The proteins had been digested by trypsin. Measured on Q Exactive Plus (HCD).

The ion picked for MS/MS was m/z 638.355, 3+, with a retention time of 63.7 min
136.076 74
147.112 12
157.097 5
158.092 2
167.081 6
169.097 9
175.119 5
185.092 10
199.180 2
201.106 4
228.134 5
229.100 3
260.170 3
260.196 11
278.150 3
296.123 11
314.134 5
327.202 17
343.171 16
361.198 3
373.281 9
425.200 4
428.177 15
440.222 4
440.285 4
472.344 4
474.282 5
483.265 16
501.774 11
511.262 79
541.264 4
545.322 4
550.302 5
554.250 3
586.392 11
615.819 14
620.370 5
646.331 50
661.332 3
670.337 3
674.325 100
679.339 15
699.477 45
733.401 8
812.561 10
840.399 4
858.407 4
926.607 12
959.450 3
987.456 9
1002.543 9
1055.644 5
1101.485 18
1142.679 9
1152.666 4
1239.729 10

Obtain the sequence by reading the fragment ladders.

Precursor m/z 638.355 at 3+ works out to 1912.043 Da neutral mass.

y ions, from the C-terminus, starting at water plus a proton (19.018):
y1 147.112: +128.094 = K
y2 260.196: +113.084 = L/I
y3 373.281: +113.085 = L/I
y4 472.344: +99.063 = V
y5 586.392: +114.048 = N
y6 699.477: +113.085 = L/I
y7 812.561: +113.084 = L/I
y8 926.607: +114.046 = N
y9 1055.644: +129.037 = E
y10 1142.679: +87.035 = S
y11 1239.729: +97.050 = P
From: last y ion; to: whole peptide (MH+); difference: 673.32 = residues left unassigned

b ions read from the N-terminal end; the starting point is a proton (1.007):
b? 343.171: +342.164 = a gap (could be R + W, in either order)
b? 440.222: +97.051 = P
b? 511.262: +71.040 = A
b? 674.325: +163.063 = Y
b? 858.407: +184.082 = a gap (could be P + S, in either order)
b? 987.456: +129.049 = E
b? 1101.485: +114.029 = N

So far the sequence reads [342.164 Da]PAYPSENLLNVLLK, with masses in place of the unread parts. Read L as L or I.

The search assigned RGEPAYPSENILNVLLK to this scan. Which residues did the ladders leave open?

342.164 = RGE (calculated 342.165)
Total: 1912.042 Da calculated, 1912.043 Da from the precursor.

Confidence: secure
Fragment matches:
136.076 → immonium Y
147.112 → y1
157.097 → int PS-CO
167.081 → int PS-H2O
169.097 → int PA
185.092 → int PS
228.134 → int NI
260.196 → y2
296.123 → int PSE-H2O
314.134 → int PSE
327.202 → int LNV
343.171 → b3
373.281 → y3
428.177 → int PSEN
440.222 → b4
440.285 → int ILNV
472.344 → y4
483.265 → a5
511.262 → b5
541.264 → int PSENI
586.392 → y5
620.370 → y11(2+)
646.331 → a6
674.325 → b6
699.477 → y6
812.561 → y7
840.399 → b8-H2O
858.407 → b8
926.607 → y8
987.456 → b9
1055.644 → y9
1101.485 → b10
1142.679 → y10
1239.729 → y11
Another precursor seems to contribute: RKGM(ox)DTLALPMVANFPAPPTEEASTAIWR (5+), giving y1 175.119, y2 361.198, y3 474.282, y4 545.322, y6 733.401, b9 1002.543